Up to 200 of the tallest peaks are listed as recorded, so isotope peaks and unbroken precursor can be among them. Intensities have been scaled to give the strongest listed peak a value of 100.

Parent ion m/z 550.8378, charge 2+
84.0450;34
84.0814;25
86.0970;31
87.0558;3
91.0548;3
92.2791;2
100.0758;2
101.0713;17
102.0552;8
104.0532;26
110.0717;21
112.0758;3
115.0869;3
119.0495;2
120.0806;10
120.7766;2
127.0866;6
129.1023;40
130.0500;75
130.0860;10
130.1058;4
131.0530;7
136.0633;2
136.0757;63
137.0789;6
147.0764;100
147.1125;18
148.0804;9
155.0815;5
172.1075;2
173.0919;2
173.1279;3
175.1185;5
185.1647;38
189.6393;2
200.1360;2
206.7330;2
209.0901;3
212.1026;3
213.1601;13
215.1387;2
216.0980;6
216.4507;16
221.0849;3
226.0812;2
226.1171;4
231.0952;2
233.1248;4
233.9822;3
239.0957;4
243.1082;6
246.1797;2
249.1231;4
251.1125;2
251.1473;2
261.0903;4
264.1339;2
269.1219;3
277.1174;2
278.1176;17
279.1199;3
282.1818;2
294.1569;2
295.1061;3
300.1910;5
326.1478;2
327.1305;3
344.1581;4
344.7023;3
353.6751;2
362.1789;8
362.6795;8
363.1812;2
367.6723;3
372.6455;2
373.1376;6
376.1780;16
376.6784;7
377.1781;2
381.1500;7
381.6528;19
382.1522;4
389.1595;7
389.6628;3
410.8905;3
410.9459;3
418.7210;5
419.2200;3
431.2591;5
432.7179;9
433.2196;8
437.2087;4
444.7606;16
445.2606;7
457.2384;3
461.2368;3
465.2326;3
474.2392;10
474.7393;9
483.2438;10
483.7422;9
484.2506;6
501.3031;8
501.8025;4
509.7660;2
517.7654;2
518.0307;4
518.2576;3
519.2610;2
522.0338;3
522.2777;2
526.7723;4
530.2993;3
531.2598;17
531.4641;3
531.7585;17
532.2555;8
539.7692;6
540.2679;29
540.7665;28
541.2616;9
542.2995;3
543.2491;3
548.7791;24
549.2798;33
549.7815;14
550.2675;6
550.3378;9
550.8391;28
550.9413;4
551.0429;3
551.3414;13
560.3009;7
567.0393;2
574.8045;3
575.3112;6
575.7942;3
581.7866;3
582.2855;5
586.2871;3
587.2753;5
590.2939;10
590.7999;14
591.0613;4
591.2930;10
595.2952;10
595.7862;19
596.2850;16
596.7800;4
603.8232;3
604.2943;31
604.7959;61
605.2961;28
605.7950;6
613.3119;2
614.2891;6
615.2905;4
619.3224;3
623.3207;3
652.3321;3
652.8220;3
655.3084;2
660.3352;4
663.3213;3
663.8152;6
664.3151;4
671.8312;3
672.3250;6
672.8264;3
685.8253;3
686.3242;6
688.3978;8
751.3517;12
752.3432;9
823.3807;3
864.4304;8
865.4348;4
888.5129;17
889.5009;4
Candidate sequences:
- VISLKEANVK | almost certain, 99%
PTMs: none
Chemical formula: C49H89N13O15
Calculated mass: 1099.6601 Da
Precursor error: +0.9 ppm
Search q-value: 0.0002
Precursor neutral mass: 1099.661 Da
Interpreted peaks: 147.1125 -> y1, 246.1797 -> y2, 431.2591 -> y4, 560.3009 -> y5, 688.3978 -> y6, 344.7023 -> y6 2+, 888.5129 -> y8, 444.7606 -> y8 2+, 501.3031 -> y9 2+, 213.1601 -> b2, 300.1910 -> b3, 129.1023 -> y1-H2O, 130.0860 -> y1-NH3, 282.1818 -> b3-H2O, 185.1647 -> a2, 550.8391 -> precursor 2+, 84.0450 -> Imm-E-H2O, 84.0814 -> Imm-K-NH3, 86.0970 -> Imm-L/I, 87.0558 -> Imm-N, 102.0552 -> Imm-E, 130.1058 -> y1-H2O 13C, 445.2606 -> y8 2+ 13C, 501.8025 -> y9 2+ 13C, 551.3414 -> precursor 2+ 13C

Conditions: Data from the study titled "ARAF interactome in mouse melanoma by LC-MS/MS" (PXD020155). The sample derives from Mus musculus. The sample: strain: NRAS-mutated mouse melanoma cells; material: cultured melanoma cells; medium: HAM F-12 with 10% fetal bovine serum; extract: anti-ARAF immunoprecipitation, on-bead tryptic digest. The proteins had been digested by trypsin. Spectra were recorded on Q Exactive HF-X using HCD fragmentation.